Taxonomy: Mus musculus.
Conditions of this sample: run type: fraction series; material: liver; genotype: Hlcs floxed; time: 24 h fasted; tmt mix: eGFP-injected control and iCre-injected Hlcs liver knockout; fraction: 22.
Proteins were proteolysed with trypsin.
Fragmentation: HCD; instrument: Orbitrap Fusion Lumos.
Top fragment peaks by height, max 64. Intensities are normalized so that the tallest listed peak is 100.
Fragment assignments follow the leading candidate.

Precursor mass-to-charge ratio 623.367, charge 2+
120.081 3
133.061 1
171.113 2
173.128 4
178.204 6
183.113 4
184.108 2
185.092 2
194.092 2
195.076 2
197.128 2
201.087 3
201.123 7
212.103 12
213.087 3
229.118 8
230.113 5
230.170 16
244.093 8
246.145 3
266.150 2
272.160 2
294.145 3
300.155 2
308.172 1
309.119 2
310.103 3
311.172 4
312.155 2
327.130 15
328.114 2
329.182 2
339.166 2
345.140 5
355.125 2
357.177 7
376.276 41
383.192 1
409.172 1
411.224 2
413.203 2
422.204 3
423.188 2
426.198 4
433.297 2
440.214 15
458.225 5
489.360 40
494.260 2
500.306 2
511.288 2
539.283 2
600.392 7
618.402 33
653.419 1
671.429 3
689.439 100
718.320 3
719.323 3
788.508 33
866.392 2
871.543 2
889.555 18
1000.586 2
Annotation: 376.276 y1; 489.360 y2; 618.402 y3; 689.439 y4; 788.508 y5; 889.555 y6; 229.118 b2; 357.177 b3; 458.225 b4; 600.392 y3-H2O; 671.429 y4-H2O; 871.543 y6-H2O; 1000.586 y7-NH3; 500.306 y7-H2O(2+); 339.166 b3-H2O; 440.214 b4-H2O; 539.283 b5-H2O; 201.123 a2; 329.182 a3; 171.113 int(VA); 201.087 int(AE); 212.103 int(QT-H2O); 230.113 int(QT); 244.093 int(DQ); 272.160 int(TVA); 300.155 int(VAE); 327.130 int(DQT-H2O); 345.140 int(DQT); 230.170 intact tag
ID: LDQTVAELK[TMT6plex] (confidence 99%)
PTMs: a TMT 6/10/11-plex tag on K9
Molecular formula: C52[13C]4H97N12[15N]O18
Bonds covered: 7 of 8
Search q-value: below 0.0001
Protein match: Tubulin-specific chaperone cofactor E-like protein (Tbcel, Q8C5W3)
Position in protein: 361-369
Protein's organism: Mus musculus